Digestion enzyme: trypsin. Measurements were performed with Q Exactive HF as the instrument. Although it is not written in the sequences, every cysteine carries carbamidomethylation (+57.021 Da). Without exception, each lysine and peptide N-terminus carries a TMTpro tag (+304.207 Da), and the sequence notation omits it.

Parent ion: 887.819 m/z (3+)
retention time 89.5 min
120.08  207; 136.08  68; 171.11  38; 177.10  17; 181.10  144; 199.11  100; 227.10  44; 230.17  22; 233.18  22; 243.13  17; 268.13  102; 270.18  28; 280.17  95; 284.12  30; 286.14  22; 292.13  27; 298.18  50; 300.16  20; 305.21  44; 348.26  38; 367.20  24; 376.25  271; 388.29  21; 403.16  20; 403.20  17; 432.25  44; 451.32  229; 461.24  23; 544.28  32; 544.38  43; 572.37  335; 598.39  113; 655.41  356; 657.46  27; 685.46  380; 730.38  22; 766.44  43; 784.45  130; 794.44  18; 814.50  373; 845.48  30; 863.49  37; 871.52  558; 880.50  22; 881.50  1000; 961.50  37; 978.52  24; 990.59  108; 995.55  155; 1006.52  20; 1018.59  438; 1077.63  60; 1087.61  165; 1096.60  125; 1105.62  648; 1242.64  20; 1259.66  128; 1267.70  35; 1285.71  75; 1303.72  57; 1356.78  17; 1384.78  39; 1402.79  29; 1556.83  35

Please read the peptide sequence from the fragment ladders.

Precursor record: m/z 887.819 | charge 3+ | neutral mass 2660.435 Da.

With water plus a proton (19.018) as the starting point, the y ladder from the C-terminus reads:
y1 451.32: +432.30 = K(+304.21)
y2 598.39: +147.07 = F
y3 655.41: +57.02 = G
y4 784.45: +129.04 = E
y5 881.50: +97.05 = P
y6 995.55: +114.05 = N
y7 1096.60: +101.05 = T
y8 1259.66: +163.06 = Y
y ion 1556.83: +297.17 = an unassigned stretch
Beyond the last y ion, up to the whole peptide (MH+): 1104.61 = an unassigned stretch

From a start of one proton (1.007), the b ions read from the N-terminal end:
b1 376.25: +375.24 = A with the terminal +304.21
b3 572.37: +196.12 = maybe P + V; order not shown
b4 685.46: +113.09 = L/I
b5 814.50: +129.04 = E
b6 871.52: +57.02 = G
b7 1018.59: +147.07 = F
b8 1105.62: +87.03 = S
b10 1303.72: +198.10 = maybe P + T; order not shown
b11 1402.79: +99.07 = V

Partial sequence: A[196.12 Da]LEGFS[198.10 Da]VYTNPEGFK. L = Leu or Ile.

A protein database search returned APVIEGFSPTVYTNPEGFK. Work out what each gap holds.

Gap 196.12 -> PV (196.121)
Gap 198.10 -> PT (198.100)
The whole peptide comes to 2660.435 Da, against 2660.435 measured.

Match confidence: almost certain
Fragment assignments:
ion	m/z
imm. F	120.08
imm. Y	136.08
PT-CO internal	171.11
PT-H2O internal	181.10
PT internal	199.11
PE internal	227.10
IE internal	243.13
SPT-H2O internal	268.13
PTV-H2O internal	280.17
PEG internal	284.12
SPT internal	286.14
GFS internal	292.13
PTV internal	298.18
IEG internal	300.16
cleaved tag	305.21
a1	348.26
b1	376.25
y5-H2O(2+)	432.25
y1	451.32
PTVY internal	461.24
a3	544.38
b3	572.37
y2	598.39
y3	655.41
a4	657.46
b4	685.46
y4-H2O	766.44
y4	784.45
b5	814.50
y5-H2O	863.49
b6	871.52
y5	881.50
y6-NH3	978.52
a7	990.59
y6	995.55
b7	1018.59
a8	1077.63
b8-H2O	1087.61
y7	1096.60
b8	1105.62
y8-NH3	1242.64
y8	1259.66
b10-H2O	1285.71
b10	1303.72
b11-H2O	1384.78
b11	1402.79
y11	1556.83